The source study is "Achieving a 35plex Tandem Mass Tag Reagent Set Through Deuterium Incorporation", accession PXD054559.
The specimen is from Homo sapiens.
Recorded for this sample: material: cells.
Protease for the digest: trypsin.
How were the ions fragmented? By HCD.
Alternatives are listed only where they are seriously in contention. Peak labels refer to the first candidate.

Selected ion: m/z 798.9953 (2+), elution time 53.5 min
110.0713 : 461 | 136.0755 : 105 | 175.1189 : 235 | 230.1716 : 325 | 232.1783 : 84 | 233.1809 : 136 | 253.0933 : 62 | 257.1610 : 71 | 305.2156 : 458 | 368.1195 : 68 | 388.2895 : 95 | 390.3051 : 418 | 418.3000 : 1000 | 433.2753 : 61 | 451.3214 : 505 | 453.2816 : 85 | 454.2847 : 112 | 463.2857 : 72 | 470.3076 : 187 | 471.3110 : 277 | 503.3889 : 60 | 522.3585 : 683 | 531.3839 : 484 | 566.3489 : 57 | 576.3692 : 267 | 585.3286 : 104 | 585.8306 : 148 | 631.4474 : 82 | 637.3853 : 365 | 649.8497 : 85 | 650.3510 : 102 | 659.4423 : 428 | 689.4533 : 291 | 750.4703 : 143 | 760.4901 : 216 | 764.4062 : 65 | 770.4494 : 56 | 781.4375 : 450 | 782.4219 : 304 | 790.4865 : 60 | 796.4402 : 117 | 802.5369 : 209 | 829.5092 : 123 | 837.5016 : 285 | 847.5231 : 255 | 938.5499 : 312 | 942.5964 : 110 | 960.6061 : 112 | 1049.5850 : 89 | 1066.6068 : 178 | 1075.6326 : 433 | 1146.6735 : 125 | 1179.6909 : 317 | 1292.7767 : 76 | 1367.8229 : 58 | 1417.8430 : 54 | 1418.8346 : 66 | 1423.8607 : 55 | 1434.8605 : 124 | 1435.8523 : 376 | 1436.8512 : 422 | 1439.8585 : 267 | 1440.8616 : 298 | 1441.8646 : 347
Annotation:
418.3000 → b1
522.3585 → y2
451.3214 → y1
531.3839 → b2
305.2156 → intact tag
1075.6326 → b7
659.4423 → b3
390.3051 → a1
637.3853 → y3
1179.6909 → y8
938.5499 → y6
837.5016 → y5
847.5231 → b5
760.4901 → b4
1066.6068 → y7
750.4703 → y4
1146.6735 → b8
829.5092 → b5-18
960.6061 → b6
942.5964 → b6-18
1049.5850 → y7-17
631.4474 → a3
503.3889 → a2
790.4865 → precursor-17^2
Best match: (+304.21)-ILQTSIDAK(+304.21) 99%
PTMs: a TMTpro tag on the N-terminus and a TMTpro tag on K9
Molecular formula: C59[13C]14H127N13[15N]4O21
Theoretical neutral mass: 1595.9744 Da
Matched intensity: 51%
Backbone bonds with an ion: 8 of 8
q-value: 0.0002
From protein: tRNA (32-2'-O)-methyltransferase regulator THADA (THADA, Q6YHU6)
Position in protein: 567-575
Measured neutral mass: 1595.976 Da
Order not shown by the fragments: none